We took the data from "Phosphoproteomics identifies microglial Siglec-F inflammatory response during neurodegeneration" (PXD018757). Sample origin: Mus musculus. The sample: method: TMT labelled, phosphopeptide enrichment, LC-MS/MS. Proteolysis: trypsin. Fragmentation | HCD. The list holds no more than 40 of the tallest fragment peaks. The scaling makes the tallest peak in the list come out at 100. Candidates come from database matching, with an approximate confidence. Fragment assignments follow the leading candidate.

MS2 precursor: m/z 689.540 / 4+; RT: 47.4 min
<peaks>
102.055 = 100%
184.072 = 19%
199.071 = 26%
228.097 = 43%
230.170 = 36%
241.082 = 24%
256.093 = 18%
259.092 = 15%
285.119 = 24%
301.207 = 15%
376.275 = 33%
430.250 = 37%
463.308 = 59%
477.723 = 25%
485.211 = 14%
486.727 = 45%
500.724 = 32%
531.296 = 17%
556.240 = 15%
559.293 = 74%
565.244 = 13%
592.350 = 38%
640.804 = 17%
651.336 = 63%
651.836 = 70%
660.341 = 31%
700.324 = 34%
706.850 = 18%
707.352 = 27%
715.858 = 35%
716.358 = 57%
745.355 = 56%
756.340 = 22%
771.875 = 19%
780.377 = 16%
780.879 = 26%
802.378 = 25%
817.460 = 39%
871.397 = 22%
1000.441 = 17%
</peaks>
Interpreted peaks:
m/z 102.055: imm. E
m/z 230.170: intact tag
m/z 241.082: EE-H2O internal
m/z 259.092: EE internal
m/z 301.207: b1
m/z 376.275: y1
m/z 430.250: b2
m/z 463.308: y2
m/z 531.296: a3
m/z 559.293: b3
m/z 592.350: y3
m/z 651.336: y10-H3PO4 2+
m/z 651.836: y10-H3PO4 2+ isotope
m/z 700.324: y10 2+
m/z 715.858: y11-H3PO4 2+
m/z 716.358: y11-H3PO4 2+ isotope
m/z 745.355: b5
m/z 780.377: y12-H3PO4 2+
m/z 780.879: y12-H3PO4 2+ isotope
m/z 802.378: b6
m/z 817.460: y5
m/z 871.397: b7-H3PO4
m/z 1000.441: b8-H3PO4
ID: [TMT6plex]-AEEEGGS[Phospho]EEEGSDRS[Phospho]PQESK[TMT6plex]
Probability correct: 0.85
Other candidates: [TMT6plex]-AEEEGGS[Phospho]EEEGS[Phospho]DRSPQESK[TMT6plex] - 0.15
These differ only in where the modification sits.
Mods: a TMT 6/10/11-plex tag on the N-terminus, phosphorylation on S7, phosphorylation on S15 and a TMT 6/10/11-plex tag on K20
Monoisotopic mass: 2754.1312 Da
Share of listed intensity explained: 69%
Cleavages seen: 10 of 19
From protein: Neurofilament medium polypeptide (Nefm, P08553)
Residues: 709-728
Taxon: Mus musculus
Order not fixed by the main ion series: E4-G5, S7-E10, G11-S15, P16-Q17